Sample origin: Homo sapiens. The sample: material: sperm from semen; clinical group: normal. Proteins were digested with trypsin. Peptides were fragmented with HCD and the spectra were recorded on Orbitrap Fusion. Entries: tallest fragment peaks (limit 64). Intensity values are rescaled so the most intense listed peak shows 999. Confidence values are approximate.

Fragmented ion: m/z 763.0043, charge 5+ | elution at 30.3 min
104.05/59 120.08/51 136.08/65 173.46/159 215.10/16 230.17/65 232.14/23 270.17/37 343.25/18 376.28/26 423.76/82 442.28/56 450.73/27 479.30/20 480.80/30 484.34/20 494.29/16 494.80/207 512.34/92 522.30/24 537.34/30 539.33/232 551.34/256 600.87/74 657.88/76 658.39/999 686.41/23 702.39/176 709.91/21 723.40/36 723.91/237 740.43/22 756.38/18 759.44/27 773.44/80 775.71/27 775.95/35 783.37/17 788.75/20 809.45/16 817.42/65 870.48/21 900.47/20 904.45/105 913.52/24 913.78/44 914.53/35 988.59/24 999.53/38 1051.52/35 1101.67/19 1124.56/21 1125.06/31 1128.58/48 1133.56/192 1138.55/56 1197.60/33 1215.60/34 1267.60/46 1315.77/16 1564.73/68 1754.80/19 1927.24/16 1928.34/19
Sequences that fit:
#1 [TMT6plex]-K[TMT6plex]SGDAAIVDMVPGK[TMT6plex]PMC[Carbamidomethyl]VESFSDYPPLGR (99%)
Theoretical neutral mass: 3809.9763 Da
Error: +2.3 ppm
Intensity explained: 78%
Backbone bonds with an ion: 17 of 28
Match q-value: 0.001
Termini: one end was not made by the enzyme
Assigned peaks: 658.39: b9(2+), 551.34: b7(2+), 723.91: b10(2+), 539.33: y5, 494.80: b6(2+), 1133.56: y18(2+), 702.39: y6, 904.45: y8, 512.34: internal PGK[TMT6plex], 423.76: b4(2+), 773.44: b11(2+), 600.87: b8(2+), 136.08: imm Y, 230.17: cleaved tag, 817.42: y7, 104.05: imm M, 1138.55: y10, 442.28: y4, 120.08: imm F, 1267.60: y11, 270.17: y5(2+), 1051.52: y9, 1125.06: y18-NH3(2+), 522.30: y5-NH3, 988.59: b6, 686.41: b14(3+), 232.14: y2, 740.43: internal PGK[TMT6plex]PM, 1124.56: y18-H2O(2+), 900.47: internal PGK[TMT6plex]PMC[Carbamidomethyl], 1754.80: y15, 1101.67: b7, 1315.77: b9, 215.10: internal VD